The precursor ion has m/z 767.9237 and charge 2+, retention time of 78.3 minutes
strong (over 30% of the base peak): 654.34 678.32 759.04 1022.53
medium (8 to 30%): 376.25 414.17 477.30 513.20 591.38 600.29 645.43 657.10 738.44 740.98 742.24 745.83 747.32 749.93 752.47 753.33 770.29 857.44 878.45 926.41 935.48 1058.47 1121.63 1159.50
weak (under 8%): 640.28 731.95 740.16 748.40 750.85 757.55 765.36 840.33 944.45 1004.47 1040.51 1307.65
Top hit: NIWVSGLSSNTK[+229.1629]
Posterior probability: 99%
Modifications: a TMT 6/10/11-plex tag on K12
Matched intensity: 88%
Backbone bonds with an ion: 10 of 11
Organism: Homo sapiens
Measured neutral mass: 1533.833 Da
Residues the ladder does not order: N1-I2
Fragment annotation: 759.04 is p-H2O²⁺ | 654.34 is y10²⁺ | 1022.53 is y8 | 678.32 is y4 | 376.25 is y1 | 935.48 is y7 | 477.30 is y2 | 591.38 is y3 | 414.17 is b3 | 753.33 is b7-NH3 | 1159.50 is b11 | 857.44 is b8 | 1121.63 is y9 | 513.20 is b4 | 747.32 is y5-H2O | 878.45 is y6 | 600.29 is b5 | 926.41 is b9-H2O | 1058.47 is b10 | 645.43 is y10-H2O²⁺ | 752.47 is b7-H2O | 770.29 is b7 | 1307.65 is y10 | 944.45 is b9 | 840.33 is b8-NH3 | 1040.51 is b10-H2O | 640.28 is b6-NH3 | 765.36 is y5 | 1004.47 is y8-H2O

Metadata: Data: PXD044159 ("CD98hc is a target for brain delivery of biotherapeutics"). The sample was taken from Homo sapiens. The proteins underwent trypsin digestion. These are CID spectra acquired on Orbitrap Fusion. The fragment scans are low resolution (about ±0.5 m/z).